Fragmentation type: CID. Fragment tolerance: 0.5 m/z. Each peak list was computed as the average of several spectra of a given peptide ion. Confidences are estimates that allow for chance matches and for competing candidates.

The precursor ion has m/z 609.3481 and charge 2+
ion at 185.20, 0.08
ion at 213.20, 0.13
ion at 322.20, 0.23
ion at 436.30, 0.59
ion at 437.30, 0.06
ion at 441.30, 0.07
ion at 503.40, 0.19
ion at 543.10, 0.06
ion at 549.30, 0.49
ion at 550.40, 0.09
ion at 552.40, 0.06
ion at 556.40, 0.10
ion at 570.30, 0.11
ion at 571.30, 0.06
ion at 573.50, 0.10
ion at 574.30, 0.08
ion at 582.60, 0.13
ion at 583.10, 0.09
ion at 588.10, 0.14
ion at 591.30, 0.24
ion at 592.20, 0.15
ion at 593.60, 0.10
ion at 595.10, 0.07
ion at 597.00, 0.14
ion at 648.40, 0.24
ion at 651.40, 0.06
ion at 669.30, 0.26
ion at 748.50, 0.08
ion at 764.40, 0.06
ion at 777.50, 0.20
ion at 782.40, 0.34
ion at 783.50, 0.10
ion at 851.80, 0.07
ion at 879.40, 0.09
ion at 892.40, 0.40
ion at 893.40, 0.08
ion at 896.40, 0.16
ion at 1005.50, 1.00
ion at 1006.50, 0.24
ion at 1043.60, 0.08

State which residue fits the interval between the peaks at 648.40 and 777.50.
The step is 129.10; glutamate (E) has residue mass 129.04 and matches it.

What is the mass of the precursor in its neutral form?
Subtract 1.00728 from the m/z and multiply the result by 2: 1216.682 Da.

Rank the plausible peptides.
VILDEVLNFR
Assignment confidence: 99%

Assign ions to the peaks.
185.20,a2
213.20,b2
322.20,y2
436.30,y3
437.30,y3 M+1
441.30,b4
503.40,y8^2+
549.30,y4
550.40,y4 M+1
552.40,b5-18
570.30,b5
648.40,y5
651.40,b6-18
669.30,b6
764.40,b7-18
777.50,y6
782.40,b7
783.50,b7 M+1
879.40,b8-17
892.40,y7
893.40,y7 M+1
896.40,b8
1005.50,y8
1006.50,y8 M+1
1043.60,b9